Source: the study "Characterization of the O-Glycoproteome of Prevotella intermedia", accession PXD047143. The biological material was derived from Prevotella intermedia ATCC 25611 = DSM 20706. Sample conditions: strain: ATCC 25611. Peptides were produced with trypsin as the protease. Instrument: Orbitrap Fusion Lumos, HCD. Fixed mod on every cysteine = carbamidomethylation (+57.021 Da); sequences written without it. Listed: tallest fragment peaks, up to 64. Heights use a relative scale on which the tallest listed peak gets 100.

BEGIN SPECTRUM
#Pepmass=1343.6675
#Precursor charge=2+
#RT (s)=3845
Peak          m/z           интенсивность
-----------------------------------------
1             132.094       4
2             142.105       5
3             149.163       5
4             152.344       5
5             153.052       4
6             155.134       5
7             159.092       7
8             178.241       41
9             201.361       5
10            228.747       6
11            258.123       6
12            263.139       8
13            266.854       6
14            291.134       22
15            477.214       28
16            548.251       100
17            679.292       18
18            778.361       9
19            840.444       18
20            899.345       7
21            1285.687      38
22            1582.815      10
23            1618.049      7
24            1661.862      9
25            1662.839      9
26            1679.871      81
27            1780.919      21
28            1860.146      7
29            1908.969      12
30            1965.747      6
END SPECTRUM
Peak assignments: b(4) = 548.251, y(15) = 1679.871, y(11) = 1285.687, b(3) = 477.214, b(2) = 291.134, y(16) = 1780.919, b(5) = 679.292, y(15)(2+) = 840.444, y(17) = 1908.969, y(14) = 1582.815, b(6) = 778.361, y(15)-18 = 1661.862, y(15)-17 = 1662.839, a(2) = 263.139, W immonium = 159.092, internal-WA = 258.123
Candidate peptides:
1. (+26.02)-TYWAMVQTPPAEPEGTLTNWLVR, tentative